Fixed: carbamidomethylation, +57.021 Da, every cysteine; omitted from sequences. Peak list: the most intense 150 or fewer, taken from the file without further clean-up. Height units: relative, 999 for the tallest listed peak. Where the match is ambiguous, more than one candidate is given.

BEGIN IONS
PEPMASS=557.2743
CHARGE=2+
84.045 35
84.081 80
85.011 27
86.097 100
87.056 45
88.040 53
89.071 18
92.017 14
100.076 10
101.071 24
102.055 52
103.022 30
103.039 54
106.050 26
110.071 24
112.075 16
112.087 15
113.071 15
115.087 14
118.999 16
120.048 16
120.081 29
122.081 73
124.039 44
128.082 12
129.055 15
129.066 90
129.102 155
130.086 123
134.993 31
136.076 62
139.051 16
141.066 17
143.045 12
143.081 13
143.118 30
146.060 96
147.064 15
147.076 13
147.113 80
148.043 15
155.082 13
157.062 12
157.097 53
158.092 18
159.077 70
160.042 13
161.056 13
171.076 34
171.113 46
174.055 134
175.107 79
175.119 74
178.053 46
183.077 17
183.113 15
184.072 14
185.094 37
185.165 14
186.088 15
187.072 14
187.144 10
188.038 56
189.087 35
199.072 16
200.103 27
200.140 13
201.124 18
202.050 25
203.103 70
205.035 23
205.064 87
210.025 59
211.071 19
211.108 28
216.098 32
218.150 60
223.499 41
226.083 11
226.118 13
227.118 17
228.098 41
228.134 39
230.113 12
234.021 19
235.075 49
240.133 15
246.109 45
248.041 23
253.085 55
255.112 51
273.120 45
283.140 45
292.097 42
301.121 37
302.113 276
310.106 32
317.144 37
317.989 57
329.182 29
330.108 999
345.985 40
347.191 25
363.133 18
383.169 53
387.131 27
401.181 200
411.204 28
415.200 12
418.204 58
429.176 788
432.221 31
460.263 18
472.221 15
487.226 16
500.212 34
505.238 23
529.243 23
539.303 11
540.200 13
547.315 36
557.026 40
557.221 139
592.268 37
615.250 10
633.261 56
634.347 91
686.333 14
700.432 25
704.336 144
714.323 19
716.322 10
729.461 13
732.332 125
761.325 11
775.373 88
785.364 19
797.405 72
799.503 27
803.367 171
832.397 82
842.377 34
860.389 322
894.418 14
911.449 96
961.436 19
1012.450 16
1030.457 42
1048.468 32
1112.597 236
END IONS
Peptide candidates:
1. TTNYSSIEAK (highly likely, 90%)
Modified residues: none
Molecular formula: C47H76N12O19
Calculated monoisotopic mass: 1112.5350 Da
Error: -0.8 ppm
Share of listed intensity explained: 16%
Protein: Glycerol-3-phosphate O-acyltransferase 1 (SCT1, P32784)
Residues: 19-28
Organism: Saccharomyces cerevisiae
Neutral mass: 1112.534 Da
Order not shown by the fragments: S5-I7
Explained peaks: 129.102 = y1-H2O, 130.086 = y1-NH3, 86.097 = immonium L/I, 911.449 = y8, 634.347 = y6, 147.113 = y1, 84.081 = immonium K-NH3, 175.107 = a2, 797.405 = y7, 203.103 = b2, 136.076 = immonium Y, 218.150 = y2, 102.055 = immonium E, 87.056 = immonium N, 317.144 = b3, 185.094 = b2-H2O, 84.045 = immonium E-H2O, 329.182 = y3-H2O, 347.191 = y3, 201.124 = y2-NH3, 894.418 = y8-NH3, 200.140 = y2-H2O

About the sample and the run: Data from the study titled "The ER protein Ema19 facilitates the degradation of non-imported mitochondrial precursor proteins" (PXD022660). Organisms in this study: Chlamydomonas reinhardtii and Saccharomyces cerevisiae. Experimental condition: material: cell lysate; medium: full medium with 2% glucose; extract: GFP-Trap co-immunoprecipitation, on-bead tryptic digest. enzyme=trypsin. The instrument was Q Exactive HF. Multiply charged fragments may be listed at their singly charged m/z, since the data were charge-deconvoluted.